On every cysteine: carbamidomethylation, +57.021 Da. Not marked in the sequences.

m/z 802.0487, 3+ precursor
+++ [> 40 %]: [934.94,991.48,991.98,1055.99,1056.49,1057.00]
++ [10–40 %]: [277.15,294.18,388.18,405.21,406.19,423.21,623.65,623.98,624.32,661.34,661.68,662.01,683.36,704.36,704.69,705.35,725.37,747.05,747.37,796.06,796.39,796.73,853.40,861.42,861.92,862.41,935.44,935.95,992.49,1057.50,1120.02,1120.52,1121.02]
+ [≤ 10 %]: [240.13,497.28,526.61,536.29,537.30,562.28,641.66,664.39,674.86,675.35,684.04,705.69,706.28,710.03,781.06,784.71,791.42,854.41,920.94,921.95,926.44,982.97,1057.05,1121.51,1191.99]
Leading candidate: GKGFGDVGEAKGGSTTGSQFLEQF (prob. 90%)
Theoretical neutral mass: 2403.1343 Da
Explained intensity: 48%
Bonds covered: 10 of 23
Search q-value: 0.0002
Protein: Ubiquitin-associated protein 2-like (UBAP2L, Q14157)
Organism: Homo sapiens
Observed mass: 2403.124 Da
Assignments: 277.15 -> y2-NH3+ | 294.18 -> y2+ | 405.21 -> y3-H2O+ | 406.19 -> y3-NH3+ | 423.21 -> y3+ | 536.29 -> y4+ | 562.28 -> b6+ | 624.32 -> b14++ | 661.34 -> b7+ | 661.68 -> b21+++ | 674.86 -> b15++ | 683.36 -> y5+ | 704.36 -> b22+++ | 725.37 -> b16++ | 747.05 -> b23+++ | 796.39 -> prec-H2O+++ | 861.42 -> b19++ | 921.95 -> y18++ | 934.94 -> b20++ | 991.48 -> b21++ | 1055.99 -> b22++ | 1056.49 -> y9+ | 1120.02 -> b23++

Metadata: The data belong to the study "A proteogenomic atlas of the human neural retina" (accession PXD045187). Biological source: Homo sapiens. The sample: material: neural retina; clinical group: healthy (no visual impairment). Proteins were proteolysed with chymotrypsin. The instrument in this experiment was timsTOF Pro 2. Fragment masses are of low resolution, good to about 0.5 m/z.